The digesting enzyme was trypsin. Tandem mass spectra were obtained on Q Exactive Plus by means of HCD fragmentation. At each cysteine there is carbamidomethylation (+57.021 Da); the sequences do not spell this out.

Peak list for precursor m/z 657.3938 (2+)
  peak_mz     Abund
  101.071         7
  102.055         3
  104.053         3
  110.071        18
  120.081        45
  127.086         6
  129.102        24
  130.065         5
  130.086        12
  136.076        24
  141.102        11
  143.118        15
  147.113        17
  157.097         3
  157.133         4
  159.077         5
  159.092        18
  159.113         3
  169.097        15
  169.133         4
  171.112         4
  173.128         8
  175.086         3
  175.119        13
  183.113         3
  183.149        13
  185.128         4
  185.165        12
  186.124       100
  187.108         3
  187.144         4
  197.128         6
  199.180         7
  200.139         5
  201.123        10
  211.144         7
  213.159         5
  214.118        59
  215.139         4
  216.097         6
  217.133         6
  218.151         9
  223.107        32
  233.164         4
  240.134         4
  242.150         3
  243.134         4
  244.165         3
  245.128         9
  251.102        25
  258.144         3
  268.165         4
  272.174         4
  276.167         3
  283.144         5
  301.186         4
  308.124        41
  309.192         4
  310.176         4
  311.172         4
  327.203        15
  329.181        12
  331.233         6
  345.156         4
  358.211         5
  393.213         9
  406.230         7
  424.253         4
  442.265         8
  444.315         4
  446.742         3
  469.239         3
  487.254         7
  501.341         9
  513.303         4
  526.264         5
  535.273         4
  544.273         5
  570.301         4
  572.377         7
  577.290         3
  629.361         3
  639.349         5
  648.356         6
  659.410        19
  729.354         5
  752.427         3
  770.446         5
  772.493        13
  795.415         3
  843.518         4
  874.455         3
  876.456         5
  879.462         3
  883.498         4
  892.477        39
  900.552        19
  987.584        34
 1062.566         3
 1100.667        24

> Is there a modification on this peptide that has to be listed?
No, there is none to report.

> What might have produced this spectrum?
NVLSGAISAGLIAK 99%

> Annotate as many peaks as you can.
147.113 -> y_1; 218.151 -> y_2; 331.233 -> y_3; 444.315 -> y_4; 501.341 -> y_5; 572.377 -> y_6; 659.410 -> y_7; 772.493 -> y_8; 900.552 -> y_10; 987.584 -> y_11; 1100.667 -> y_12; 214.118 -> b_2; 327.203 -> b_3; 129.102 -> y_1-H2O; 130.086 -> y_1-NH3; 200.139 -> y_2-H2O; 201.123 -> y_2-NH3; 442.265 -> y_10-NH3(2+); 309.192 -> b_3-H2O; 310.176 -> b_3-NH3; 186.124 -> a_2; 216.097 -> int. SGA; 240.134 -> int. LSG-H2O; 242.150 -> int. GAI; 258.144 -> int. LSG; 329.181 -> int. LSGA